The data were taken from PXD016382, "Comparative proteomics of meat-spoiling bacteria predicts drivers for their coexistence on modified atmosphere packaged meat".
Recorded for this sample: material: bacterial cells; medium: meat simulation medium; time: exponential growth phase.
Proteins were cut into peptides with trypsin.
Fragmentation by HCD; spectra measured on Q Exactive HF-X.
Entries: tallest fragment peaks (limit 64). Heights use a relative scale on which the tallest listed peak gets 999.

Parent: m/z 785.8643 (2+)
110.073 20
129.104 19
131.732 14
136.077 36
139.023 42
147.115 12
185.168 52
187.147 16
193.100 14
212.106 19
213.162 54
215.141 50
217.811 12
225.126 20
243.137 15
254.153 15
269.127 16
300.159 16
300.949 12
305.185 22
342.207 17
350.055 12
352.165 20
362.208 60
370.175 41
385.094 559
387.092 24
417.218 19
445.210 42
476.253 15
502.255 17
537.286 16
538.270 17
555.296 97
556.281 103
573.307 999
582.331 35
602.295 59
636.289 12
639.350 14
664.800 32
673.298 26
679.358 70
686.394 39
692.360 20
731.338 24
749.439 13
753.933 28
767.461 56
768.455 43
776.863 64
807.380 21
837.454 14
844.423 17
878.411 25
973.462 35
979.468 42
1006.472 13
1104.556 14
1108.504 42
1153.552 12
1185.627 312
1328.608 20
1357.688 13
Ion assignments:
  129.104 y1-H2O
  136.077 imm Y
  147.115 y1
  215.141 a2
  225.126 b2-H2O
  243.137 b2
  300.159 b3
  445.210 b4-H2O
  636.289 y10 2+
  664.800 y11 2+
  692.360 y5
  776.863 prec-H2O 2+
  807.380 y6
  878.411 y7
  979.468 y8
  1108.504 y9
  1328.608 y11
Suggested sequence: ELGYETADEMREK (highly likely, 90%)
Precursor error: +10.2 ppm
Share of listed intensity explained: 13%
Bond coverage: 8 of 12
Protein: Histidine phosphatase family protein (RAK27_00685, A0AAW9JUK8)
Neutral mass: 1569.714 Da
Order taken from the database: E1-L2, E9-E12